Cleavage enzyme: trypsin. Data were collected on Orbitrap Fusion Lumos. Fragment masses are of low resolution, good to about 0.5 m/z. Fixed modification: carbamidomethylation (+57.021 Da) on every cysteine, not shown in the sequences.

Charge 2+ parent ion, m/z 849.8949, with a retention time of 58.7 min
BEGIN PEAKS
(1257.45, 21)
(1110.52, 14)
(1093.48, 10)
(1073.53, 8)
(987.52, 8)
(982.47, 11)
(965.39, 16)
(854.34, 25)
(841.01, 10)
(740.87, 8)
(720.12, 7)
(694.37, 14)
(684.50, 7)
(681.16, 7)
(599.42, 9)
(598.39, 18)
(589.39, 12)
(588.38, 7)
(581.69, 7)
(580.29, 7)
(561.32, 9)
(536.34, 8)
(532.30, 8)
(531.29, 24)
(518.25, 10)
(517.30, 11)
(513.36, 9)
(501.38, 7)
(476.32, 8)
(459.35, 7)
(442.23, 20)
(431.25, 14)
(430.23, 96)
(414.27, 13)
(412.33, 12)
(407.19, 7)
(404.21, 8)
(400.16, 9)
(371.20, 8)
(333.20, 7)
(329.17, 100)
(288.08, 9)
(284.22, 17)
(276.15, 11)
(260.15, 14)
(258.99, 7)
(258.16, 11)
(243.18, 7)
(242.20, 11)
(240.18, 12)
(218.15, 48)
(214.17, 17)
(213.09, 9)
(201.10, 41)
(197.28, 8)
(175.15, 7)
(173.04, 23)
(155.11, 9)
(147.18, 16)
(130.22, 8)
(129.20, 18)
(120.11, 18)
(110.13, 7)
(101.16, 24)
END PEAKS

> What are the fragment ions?
147.18 (y1 +K), 218.15 (y2 +A), 333.20 (y3 +D), 430.23 (y4 +P), 531.29 (y5 +T), 694.37 (y6 +Y), 854.34 (y7 +C), 982.47 (y8 +Q), 1110.52 (y9 +Q), 1257.45 (y10 +F), 201.10 (b2 +AE), 329.17 (b3 +Q), 442.23 (b4 +I), 589.39 (b5 +F), 129.20 (y1-H2O), 412.33 (y4-H2O), 513.36 (y5-H2O), 965.39 (y8-NH3), 1093.48 (y9-NH3), 740.87 (y12-H2O 2+), 987.52 (b8-H2O), 173.04 (a2), 414.27 (a4), 561.32 (a5), 841.01 (precursor-H2O 2+), 120.11 (imm(F)), 431.25 (y4 13C), 532.30 (y5 13C)

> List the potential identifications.
AEQIFQQCYTPDAK (99%)